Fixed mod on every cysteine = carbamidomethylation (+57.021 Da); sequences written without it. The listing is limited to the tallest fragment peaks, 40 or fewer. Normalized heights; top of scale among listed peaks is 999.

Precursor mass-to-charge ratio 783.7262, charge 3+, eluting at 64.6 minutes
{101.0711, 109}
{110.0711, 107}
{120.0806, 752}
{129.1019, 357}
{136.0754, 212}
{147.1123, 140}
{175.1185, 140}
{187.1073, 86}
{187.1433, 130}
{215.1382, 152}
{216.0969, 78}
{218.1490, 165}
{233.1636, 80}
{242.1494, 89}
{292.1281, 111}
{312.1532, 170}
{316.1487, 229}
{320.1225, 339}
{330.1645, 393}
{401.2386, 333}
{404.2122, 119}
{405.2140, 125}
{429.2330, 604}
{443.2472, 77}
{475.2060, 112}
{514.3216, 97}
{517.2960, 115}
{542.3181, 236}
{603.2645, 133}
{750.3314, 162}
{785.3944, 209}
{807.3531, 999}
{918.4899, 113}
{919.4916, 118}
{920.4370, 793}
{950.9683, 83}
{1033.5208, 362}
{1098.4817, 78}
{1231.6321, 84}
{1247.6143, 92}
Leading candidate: N(deam)GFIQSLKDDPSQSTNVLGEAK
Confidence: high, 85%
Competing matches: other, very low, 15%
Modified residues: deamidation on N1 | Elemental formula: C100H161N27O38 | Calculated mass: 2348.1496 Da | Error: +3.1 ppm | Intensity explained: 32% | Bonds covered: 6 of 21 | Source protein: Immunoglobulin G-binding protein A (spa, P38507) | Measured neutral mass: 2348.157 Da
Fragment annotation: imm Q (101.0711), imm F (120.0806), y1-H2O (129.1019), y1 (147.1123), y2 (218.1490), a3 (292.1281), b3 (320.1225), y3-NH3 (330.1645), y4 (404.2122), y5 (517.2960), y9 (918.4899), y9 iso1 (919.4916)

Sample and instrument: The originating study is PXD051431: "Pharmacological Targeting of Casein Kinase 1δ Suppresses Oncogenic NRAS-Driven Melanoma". In terms of species, the sample is from Homo sapiens. Experimental condition: material: cells; treatment: bait: FLAG-S-USP46; extract: tandem affinity purification (anti-FLAG then S-protein). Digestion of the proteins employed trypsin. Instrument: Q Exactive (fragmentation by HCD).